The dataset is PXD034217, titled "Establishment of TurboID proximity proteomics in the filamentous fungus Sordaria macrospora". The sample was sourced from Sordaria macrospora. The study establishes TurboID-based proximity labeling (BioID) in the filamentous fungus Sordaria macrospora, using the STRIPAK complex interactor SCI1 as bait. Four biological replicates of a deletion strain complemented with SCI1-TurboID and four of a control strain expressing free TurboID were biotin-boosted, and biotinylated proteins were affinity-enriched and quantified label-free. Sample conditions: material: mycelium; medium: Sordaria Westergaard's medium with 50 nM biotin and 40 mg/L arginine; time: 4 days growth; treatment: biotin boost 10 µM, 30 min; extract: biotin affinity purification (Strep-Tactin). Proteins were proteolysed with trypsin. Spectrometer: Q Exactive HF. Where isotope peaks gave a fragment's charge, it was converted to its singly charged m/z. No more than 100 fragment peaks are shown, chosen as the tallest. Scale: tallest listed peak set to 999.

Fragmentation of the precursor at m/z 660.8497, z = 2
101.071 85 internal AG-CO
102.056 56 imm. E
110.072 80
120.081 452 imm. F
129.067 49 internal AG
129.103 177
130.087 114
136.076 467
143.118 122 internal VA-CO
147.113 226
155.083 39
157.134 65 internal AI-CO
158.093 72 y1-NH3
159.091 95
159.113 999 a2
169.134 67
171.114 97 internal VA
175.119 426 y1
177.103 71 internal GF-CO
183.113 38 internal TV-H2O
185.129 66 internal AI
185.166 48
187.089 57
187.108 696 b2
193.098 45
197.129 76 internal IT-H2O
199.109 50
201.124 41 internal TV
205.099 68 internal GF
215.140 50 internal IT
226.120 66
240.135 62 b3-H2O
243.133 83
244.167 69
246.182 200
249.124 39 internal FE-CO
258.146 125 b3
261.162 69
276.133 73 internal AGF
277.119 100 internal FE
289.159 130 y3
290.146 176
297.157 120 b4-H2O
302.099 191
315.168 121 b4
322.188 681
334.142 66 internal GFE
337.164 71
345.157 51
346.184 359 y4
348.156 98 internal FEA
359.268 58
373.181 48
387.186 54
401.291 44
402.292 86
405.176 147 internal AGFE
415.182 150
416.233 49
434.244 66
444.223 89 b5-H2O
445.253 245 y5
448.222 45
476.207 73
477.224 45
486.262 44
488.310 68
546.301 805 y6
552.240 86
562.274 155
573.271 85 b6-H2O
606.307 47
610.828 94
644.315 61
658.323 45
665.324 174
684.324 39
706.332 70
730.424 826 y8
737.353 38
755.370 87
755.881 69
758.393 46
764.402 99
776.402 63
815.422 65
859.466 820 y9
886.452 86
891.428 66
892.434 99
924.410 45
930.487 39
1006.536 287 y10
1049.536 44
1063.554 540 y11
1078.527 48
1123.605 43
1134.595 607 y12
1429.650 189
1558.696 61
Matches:
  SVAGFEAITVGGGR | confident
Mods: none | Molecular formula: C57H93N17O19 | Calculated mass: 1319.6834 Da | Precursor error: +1.1 ppm | Intensity explained: 61% | Bond coverage: 10 of 13 | From protein: Uncharacterized protein (SMACR_03236, A0A8S9A1E8) | Protein positions: 410-423 | Observed mass: 1319.685 Da | Order not shown by the fragments: S1-V2, A7-I8